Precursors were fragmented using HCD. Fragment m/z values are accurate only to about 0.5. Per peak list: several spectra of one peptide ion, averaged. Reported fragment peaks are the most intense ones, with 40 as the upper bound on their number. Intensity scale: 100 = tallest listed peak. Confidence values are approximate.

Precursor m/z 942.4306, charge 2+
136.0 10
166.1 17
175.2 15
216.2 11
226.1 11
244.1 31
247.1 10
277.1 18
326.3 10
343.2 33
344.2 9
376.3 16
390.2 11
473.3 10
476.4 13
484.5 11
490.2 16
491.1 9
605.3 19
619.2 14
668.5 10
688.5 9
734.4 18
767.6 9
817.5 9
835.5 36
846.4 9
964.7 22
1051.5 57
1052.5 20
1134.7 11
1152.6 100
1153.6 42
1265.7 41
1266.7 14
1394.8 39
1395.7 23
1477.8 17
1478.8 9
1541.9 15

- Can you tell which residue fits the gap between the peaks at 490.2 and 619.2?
  The match is glutamate (E): gap 129.0, residue mass 129.0.

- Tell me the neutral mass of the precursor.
  That works out to 1882.847 Da: (m/z − 1.00728) × 2.

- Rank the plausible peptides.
  1. NEVM[Oxidation]ELTSETEETTVR - firm

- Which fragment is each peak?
  y1 +R 175.2, y4 +TTV 476.4, y5 +E 605.3, y6 +E 734.4, y7 +T 835.5, y8 +E 964.7, y9 +S 1051.5, y10 +T 1152.6, y11 +L 1265.7, y12 +E 1394.8, y13 +M[Oxidation] 1541.9, b2 +NE 244.1, b3 +V 343.2, b4 +M[Oxidation] 490.2, b5 +E 619.2, y7-18 817.5, y10-18 1134.7, b2-18 226.1, b3-17 326.3, b4-17 473.3, a2 216.2, y9 M+1 1052.5, y10 M+1 1153.6, y11 M+1 1266.7, y12 M+1 1395.7

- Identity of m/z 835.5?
  The ion observed at m/z 835.5 is y7. It represents the last 7 residues (TEETTVR), charge 1+.

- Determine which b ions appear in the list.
  b2, b3, b4 and b5.